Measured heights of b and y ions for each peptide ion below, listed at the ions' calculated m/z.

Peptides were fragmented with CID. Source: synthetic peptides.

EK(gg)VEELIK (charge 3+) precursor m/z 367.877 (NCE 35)
130.602	2 [y2++]
147.113	100 [y1+]
186.598	6 [b2++]
187.144	6 [y3++]
236.132	3 [b3++]
251.665	5 [y4++]
260.197	24 [y2+]
300.653	5 [b4++]
316.187	23 [y5++]
365.721	2 [y6++]
372.188	3 [b2+]
373.281	16 [y3+]
421.716	9 [b6++]
471.256	2 [b3+]
478.258	2 [b7++]
486.790	5 [y7++]
502.324	52 [y4+]
631.366	20 [y5+]
729.341	2 [b5+]
730.435	2 [y6+]

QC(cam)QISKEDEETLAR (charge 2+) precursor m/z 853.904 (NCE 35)
460.288	27 [y4+]
589.330	27 [y5+]
718.373	55 [y6+]
789.875	18 [y13++]
833.400	36 [y7+]
962.443	55 [y8+]
989.436	9 [b8+]
1090.537	45 [y9+]
1177.570	100 [y10+]
1290.654	27 [y11+]
1418.712	18 [y12+]

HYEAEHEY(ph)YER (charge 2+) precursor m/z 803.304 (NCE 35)
301.130	54 [b2+]
304.162	1 [y2+]
384.159	1 [b6++]
420.152	1 [y5++]
430.172	11 [b3+]
448.680	1 [b7++]
467.225	10 [y3+]
488.682	5 [y6++]
501.209	10 [b4+]
553.203	4 [y7++]
570.195	3 [b8++]
588.721	16 [y8++]
630.252	38 [b5+]
651.727	5 [b9++]
653.243	9 [y9++]
710.255	37 [y4+]
716.248	16 [b10++]
734.774	100 [y10++]
767.311	43 [b6+]
839.297	22 [y5+]
896.353	20 [b7+]
976.356	53 [y6+]
1105.399	4 [y7+]
1139.383	7 [b8+]
1176.436	49 [y8+]
1302.446	3 [b9+]
1305.478	34 [y9+]
1431.489	11 [b10+]
1468.542	10 [y10+]

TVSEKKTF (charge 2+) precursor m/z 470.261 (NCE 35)
166.086	8 [y1+]
201.123	25 [b2+]
267.134	9 [y2+]
288.155	2 [b3+]
337.198	1 [b6++]
370.203	66 [y6++]
387.721	16 [b7++]
395.229	6 [y3+]
417.198	5 [b4+]
419.737	8 [y7++]
523.324	11 [y4+]
545.293	3 [b5+]
652.366	5 [y5+]
673.388	17 [b6+]
739.398	100 [y6+]
774.436	6 [b7+]

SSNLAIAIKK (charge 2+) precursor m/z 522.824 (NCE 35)
175.071	4 [b2+]
275.208	15 [y2+]
289.114	17 [b3+]
388.292	11 [y3+]
402.198	17 [b4+]
435.792	48 [y8++]
449.771	2 [b9++]
459.329	35 [y4+]
473.235	14 [b5+]
479.308	18 [y9++]
572.413	46 [y5+]
586.320	9 [b6+]
643.450	100 [y6+]
657.357	11 [b7+]
756.534	25 [y7+]
770.441	10 [b8+]
870.577	16 [y8+]
898.536	2 [b9+]

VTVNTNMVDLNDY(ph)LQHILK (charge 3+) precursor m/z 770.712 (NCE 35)
414.235	2 [b4+]
497.760	3 [y7++]
510.340	3 [y4+]
515.282	1 [b5+]
555.273	1 [y8++]
612.295	3 [y9++]
629.325	1 [b6+]
638.398	2 [y5+]
668.837	5 [y10++]
726.350	14 [y11++]
751.482	4 [y6+]
760.366	3 [b7+]
775.884	3 [y12++]
841.405	13 [y13++]
898.426	25 [y14++]
948.950	32 [y15++]
969.427	2 [b16++]
974.461	3 [b9+]
994.512	3 [y7+]
1005.971	83 [y16++]
1025.969	5 [b17++]
1055.506	100 [y17++]
1082.511	2 [b18++]
1106.029	7 [y18++]
1109.539	1 [y8+]
1223.582	2 [y9+]
1336.666	1 [y10+]
1451.693	2 [y11+]

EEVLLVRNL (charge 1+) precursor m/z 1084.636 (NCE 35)
358.161	5 [b3+]
402.246	3 [y3+]
471.245	9 [b4+]
501.314	3 [y4+]
584.329	10 [b5+]
614.398	4 [y5+]
683.397	6 [b6+]
727.482	6 [y6+]
826.551	100 [y7+]
839.499	40 [b7+]
953.541	37 [b8+]
955.594	56 [y8+]

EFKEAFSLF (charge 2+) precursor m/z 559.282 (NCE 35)
166.086	42 [y1+]
277.118	7 [b2+]
279.170	25 [y2+]
303.150	2 [b5++]
366.202	37 [y3+]
405.213	5 [b3+]
420.200	14 [b7++]
421.226	2 [y7++]
476.742	100 [b8++]
494.761	8 [y8++]
513.271	34 [y4+]
534.256	2 [b4+]
584.308	2 [y5+]
605.293	6 [b5+]
713.350	11 [y6+]
752.361	11 [b6+]
839.393	12 [b7+]
841.445	14 [y7+]
952.477	39 [b8+]